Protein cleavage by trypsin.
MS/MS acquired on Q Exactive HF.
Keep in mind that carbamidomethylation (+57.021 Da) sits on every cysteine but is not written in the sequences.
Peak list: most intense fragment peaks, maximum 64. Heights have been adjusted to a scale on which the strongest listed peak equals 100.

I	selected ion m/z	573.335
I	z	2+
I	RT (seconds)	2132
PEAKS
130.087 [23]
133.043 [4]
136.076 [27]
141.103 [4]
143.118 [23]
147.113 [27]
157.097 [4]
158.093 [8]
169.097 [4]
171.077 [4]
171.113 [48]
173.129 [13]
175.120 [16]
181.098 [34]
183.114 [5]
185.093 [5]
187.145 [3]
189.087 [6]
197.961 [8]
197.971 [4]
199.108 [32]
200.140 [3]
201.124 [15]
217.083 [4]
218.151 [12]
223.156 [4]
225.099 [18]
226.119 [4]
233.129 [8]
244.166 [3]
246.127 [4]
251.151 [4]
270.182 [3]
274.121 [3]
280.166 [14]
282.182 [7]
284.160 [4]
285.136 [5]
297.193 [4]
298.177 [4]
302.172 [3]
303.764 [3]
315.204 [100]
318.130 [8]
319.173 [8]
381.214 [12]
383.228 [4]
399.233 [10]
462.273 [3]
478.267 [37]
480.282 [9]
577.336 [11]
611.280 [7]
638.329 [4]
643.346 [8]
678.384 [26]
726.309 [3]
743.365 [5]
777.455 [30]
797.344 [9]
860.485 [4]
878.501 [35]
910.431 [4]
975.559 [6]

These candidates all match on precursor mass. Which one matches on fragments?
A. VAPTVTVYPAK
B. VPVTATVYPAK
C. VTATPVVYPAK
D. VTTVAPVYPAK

Selected: A, VAPTVTVYPAK. Number of matched b and y ions: 10 for A, 6 for B, 6 for C and 7 for D.

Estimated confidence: 0.99
What each peak is: {"147.113": "y1", "218.151": "y2", "315.204": "y3", "478.267": "y4", "577.336": "y5", "678.384": "y6", "777.455": "y7", "878.501": "y8", "975.559": "y9", "171.113": "b2", "130.087": "y1-NH3", "200.140": "y2-H2O", "201.124": "y2-NH3", "297.193": "y3-H2O", "298.177": "y3-NH3", "860.485": "y8-H2O", "143.118": "a2", "141.103": "int. AP-CO", "169.097": "int. AP", "181.098": "int. PT-H2O", "199.108": "int. PT", "284.160": "int. TVT-H2O", "302.172": "int. TVT", "136.076": "imm(Y)"}